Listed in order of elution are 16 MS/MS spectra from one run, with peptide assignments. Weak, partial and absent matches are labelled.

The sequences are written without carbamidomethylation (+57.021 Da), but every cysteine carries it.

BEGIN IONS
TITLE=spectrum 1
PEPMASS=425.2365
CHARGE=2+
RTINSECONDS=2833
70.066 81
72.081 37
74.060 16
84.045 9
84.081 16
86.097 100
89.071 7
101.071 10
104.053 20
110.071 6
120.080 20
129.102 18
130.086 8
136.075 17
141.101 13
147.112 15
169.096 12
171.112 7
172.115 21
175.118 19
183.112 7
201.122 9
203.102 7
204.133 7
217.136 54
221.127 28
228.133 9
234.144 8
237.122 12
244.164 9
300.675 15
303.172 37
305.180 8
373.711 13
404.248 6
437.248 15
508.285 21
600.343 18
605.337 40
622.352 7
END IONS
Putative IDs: {"MLPAYVR": 0.65, "another sequence or form": 0.35}
Annotated peaks:
175.118: y1
437.248: y3
508.285: y4
605.337: y5
303.172: y5²⁺
217.136: a2
141.101: int(PA-CO)
169.096: int(PA)
70.066: immonium P
72.081: immonium V
86.097: immonium L/I
104.053: immonium M
136.075: immonium Y

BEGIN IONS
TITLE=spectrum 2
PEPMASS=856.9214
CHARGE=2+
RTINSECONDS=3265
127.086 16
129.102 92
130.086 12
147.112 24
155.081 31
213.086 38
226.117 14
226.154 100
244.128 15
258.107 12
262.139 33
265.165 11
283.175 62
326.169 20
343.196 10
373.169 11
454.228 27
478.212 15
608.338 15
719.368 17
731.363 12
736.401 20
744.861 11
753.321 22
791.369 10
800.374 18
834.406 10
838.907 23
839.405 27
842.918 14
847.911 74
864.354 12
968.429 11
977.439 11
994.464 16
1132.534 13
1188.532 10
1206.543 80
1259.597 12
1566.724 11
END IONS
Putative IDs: unknown

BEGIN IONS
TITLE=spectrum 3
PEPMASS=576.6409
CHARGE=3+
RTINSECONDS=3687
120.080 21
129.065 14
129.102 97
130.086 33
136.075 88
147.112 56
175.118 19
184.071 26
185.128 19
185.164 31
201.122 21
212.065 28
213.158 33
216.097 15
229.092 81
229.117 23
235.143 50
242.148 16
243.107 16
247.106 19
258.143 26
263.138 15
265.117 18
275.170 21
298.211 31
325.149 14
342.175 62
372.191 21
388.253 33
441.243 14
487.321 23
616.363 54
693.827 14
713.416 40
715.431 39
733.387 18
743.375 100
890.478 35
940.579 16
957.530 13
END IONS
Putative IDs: {"NNLVNNTNQVEVLQK isolated at M+1": 0.90}
Matched intensity: 45%
Annotated peaks:
147.112: y1
275.170: y2
388.253: y3
487.321: y4
616.363: y5
715.431: y6
957.530: y8
229.092: b2
342.175: b3
441.243: b4
129.102: y1-H2O
130.086: y1-NH3
258.143: y2-NH3
212.065: b2-NH3
325.149: b3-NH3

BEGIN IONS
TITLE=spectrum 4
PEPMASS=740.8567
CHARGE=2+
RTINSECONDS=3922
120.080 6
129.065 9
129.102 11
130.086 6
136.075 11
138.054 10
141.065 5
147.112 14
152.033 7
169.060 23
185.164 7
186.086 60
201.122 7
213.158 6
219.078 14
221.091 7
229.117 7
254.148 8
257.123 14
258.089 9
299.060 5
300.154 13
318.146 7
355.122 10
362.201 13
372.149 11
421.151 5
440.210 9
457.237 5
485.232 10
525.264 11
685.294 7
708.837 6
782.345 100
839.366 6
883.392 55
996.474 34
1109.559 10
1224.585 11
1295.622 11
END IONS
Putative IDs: {"GQADLLTPCYSGAK": 0.90}
Error: -2.7 ppm; Matched intensity: 82%
Annotated peaks:
147.112: y1
362.201: y4
525.264: y5
685.294: y6
782.345: y7
883.392: y8
996.474: y9
1109.559: y10
1224.585: y11
1295.622: y12
186.086: b2
257.123: b3
372.149: b4
485.232: b5
129.102: y1-H2O
130.086: y1-NH3
201.122: y2-NH3
169.060: b2-NH3
355.122: b4-NH3
457.237: a5
129.065: int(GA)
229.117: int(DL)
258.089: int(PC)
300.154: int(ADL)
421.151: int(PCY)
136.075: immonium Y

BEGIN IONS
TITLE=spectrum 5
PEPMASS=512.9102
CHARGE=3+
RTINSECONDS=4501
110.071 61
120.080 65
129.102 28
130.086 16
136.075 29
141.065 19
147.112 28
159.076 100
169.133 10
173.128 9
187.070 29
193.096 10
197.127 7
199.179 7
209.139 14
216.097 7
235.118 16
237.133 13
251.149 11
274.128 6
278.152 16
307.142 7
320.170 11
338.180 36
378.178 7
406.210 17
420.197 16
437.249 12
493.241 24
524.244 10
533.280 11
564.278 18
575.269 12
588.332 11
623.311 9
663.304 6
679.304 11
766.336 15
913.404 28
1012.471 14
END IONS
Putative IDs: no reliable match

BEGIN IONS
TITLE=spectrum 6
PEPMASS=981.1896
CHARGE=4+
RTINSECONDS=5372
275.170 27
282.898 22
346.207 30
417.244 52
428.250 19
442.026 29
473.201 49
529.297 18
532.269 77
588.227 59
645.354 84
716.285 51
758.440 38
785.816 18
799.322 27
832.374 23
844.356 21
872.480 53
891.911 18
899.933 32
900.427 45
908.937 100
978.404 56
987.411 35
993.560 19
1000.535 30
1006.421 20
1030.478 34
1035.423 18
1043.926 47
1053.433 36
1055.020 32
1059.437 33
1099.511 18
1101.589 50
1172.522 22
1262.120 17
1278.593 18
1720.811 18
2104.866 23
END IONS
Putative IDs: not identified

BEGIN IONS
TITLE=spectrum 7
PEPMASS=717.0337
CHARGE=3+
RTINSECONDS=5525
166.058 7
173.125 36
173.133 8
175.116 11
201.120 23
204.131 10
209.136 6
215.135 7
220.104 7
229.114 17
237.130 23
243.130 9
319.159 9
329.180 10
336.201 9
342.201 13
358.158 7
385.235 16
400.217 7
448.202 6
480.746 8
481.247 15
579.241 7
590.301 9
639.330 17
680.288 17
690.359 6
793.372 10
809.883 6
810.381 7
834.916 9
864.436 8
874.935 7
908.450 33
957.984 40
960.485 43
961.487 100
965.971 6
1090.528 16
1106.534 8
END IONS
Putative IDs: unidentified

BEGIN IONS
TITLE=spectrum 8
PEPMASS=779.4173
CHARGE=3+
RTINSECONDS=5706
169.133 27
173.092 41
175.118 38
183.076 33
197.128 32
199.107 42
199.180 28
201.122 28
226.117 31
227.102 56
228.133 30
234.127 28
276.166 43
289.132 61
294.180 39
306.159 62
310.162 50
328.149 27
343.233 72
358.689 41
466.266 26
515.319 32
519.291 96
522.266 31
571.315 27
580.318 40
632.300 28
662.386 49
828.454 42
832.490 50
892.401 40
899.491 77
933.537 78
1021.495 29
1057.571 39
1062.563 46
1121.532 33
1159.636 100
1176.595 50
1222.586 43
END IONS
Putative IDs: not identified

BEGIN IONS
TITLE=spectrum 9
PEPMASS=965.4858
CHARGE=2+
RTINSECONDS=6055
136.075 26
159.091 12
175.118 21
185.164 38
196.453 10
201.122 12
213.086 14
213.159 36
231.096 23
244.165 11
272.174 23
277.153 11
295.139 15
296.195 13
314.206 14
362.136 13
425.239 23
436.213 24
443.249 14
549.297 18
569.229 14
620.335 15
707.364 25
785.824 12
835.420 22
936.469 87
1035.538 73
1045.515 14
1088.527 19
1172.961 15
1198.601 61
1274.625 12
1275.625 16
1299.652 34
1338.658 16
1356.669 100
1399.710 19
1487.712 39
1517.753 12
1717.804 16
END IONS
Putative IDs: unassigned

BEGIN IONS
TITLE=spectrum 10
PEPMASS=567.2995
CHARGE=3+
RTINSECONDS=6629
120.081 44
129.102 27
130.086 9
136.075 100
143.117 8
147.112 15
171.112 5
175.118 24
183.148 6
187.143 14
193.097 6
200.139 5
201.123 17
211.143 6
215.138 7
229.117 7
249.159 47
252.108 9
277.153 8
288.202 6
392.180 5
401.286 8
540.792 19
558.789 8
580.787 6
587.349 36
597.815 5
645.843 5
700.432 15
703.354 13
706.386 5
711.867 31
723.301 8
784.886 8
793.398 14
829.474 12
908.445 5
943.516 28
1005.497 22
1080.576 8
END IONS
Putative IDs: no peptide assigned

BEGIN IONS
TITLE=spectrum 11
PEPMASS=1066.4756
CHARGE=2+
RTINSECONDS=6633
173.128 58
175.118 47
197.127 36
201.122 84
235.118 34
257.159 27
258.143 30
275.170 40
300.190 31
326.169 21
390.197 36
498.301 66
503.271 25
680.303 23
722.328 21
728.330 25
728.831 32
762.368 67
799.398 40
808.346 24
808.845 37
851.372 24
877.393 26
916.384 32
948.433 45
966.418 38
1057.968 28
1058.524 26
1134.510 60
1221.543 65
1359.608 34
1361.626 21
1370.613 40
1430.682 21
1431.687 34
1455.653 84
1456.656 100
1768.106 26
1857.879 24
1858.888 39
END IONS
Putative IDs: unidentified
Some peaks fit a peptide that may have been co-isolated: SIVTDCPHSWADCVAWAR/2 at m/z 1065.98, with y1 175.118, b2 201.122, b3 300.190, y4 503.271, y6 762.368, y7 877.393, y8 948.433, y9 1134.510, y10 1221.543, y12 1455.653

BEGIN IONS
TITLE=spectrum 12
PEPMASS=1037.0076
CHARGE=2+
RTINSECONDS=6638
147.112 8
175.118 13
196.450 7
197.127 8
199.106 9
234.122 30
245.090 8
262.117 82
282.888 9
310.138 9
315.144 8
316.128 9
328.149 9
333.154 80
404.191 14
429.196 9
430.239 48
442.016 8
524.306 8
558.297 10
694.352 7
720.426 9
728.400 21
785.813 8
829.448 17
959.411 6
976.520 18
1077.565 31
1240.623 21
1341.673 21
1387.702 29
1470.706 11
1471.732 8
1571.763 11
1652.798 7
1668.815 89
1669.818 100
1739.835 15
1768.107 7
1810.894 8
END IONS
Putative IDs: unidentified

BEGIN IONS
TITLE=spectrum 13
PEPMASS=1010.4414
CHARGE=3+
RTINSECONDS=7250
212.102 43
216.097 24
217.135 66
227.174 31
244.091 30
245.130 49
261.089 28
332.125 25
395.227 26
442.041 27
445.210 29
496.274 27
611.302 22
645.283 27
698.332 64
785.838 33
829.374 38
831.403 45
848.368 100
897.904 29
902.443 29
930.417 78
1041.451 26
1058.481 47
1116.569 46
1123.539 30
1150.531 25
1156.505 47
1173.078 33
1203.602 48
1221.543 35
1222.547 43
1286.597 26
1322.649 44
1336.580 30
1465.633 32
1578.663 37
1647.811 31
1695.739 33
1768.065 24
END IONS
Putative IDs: unknown

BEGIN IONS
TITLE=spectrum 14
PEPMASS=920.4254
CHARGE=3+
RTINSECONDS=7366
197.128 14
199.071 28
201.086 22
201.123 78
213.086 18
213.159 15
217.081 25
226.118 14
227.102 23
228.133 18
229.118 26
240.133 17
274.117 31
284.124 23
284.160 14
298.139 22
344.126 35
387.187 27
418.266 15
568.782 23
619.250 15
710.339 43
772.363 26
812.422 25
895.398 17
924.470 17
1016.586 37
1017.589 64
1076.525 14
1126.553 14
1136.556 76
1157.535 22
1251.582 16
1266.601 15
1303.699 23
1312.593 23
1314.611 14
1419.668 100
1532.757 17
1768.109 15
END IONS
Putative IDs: unidentified

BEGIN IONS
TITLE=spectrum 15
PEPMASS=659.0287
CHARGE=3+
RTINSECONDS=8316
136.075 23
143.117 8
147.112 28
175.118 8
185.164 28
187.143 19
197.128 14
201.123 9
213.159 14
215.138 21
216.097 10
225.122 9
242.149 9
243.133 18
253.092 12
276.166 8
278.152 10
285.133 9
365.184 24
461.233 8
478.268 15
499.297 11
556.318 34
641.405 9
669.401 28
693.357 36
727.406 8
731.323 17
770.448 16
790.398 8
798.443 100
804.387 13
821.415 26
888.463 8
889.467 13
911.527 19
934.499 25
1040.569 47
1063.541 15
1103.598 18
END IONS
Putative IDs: no reliable match

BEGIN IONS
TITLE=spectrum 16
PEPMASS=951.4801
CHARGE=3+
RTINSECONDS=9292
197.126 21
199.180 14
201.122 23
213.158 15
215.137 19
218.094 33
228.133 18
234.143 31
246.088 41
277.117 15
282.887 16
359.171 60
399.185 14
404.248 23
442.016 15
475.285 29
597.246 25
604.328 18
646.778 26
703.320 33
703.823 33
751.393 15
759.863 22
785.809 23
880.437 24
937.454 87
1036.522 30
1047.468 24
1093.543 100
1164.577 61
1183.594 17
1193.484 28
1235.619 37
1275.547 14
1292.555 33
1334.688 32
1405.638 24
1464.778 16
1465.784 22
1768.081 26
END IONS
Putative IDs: none found

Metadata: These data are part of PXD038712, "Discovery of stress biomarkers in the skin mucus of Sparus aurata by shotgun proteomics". Taxonomy: Sparus aurata. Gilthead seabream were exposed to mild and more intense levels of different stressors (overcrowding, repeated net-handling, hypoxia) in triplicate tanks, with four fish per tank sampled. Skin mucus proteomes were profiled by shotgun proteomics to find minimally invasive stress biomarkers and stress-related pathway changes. Sample details: material: skin mucus; treatment: hypoxia. Enzymatic digestion was performed using trypsin. MS used: Q Exactive.